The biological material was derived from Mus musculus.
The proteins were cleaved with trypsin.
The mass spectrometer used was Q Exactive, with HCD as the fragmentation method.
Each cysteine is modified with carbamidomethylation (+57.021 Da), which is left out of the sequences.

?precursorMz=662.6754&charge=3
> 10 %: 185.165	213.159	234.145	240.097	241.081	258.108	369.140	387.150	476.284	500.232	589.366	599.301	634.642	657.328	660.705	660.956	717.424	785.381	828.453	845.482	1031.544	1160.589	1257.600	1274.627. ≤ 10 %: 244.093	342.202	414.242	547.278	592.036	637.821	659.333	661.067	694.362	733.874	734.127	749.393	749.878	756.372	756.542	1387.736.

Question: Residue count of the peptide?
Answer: A total of 16 residues.

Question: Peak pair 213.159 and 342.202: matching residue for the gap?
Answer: The residue mass of glutamate (E) is 129.043, which matches the gap of 129.043.

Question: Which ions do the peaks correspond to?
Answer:
185.165 → a2
213.159 → b2
234.145 → y2
240.097 → internal EQ-H2O
244.093 → internal NE
258.108 → internal EQ
342.202 → b3
369.140 → internal EEQ-H2O
387.150 → internal EEQ
414.242 → y6-H2O²⁺
476.284 → y3
500.232 → internal LEEQ
589.366 → y4
599.301 → b5
637.821 → y10²⁺
694.362 → y11²⁺
717.424 → y5
749.393 → y12-H2O²⁺
749.878 → y12-NH3²⁺
828.453 → y6-NH3
845.482 → y6
1031.544 → y8
1160.589 → y9
1257.600 → y10-NH3
1274.627 → y10

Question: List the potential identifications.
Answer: VLEEQINEGEQQLK[GG]SK
Assignment confidence: 0.99

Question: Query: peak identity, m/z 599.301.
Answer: The signal at m/z 599.301 is annotated b5: the first 5 residues (VLEEQ), charge 1+.

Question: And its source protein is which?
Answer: Sorting nexin-4 (Snx4, Q91YJ2), residues 377 to 392; it is shared, with other genes numbering 1.

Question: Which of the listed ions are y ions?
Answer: y2, y3, y4, y5, y6, y8, y9, y10 and y11.

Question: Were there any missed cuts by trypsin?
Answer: No missed cleavages.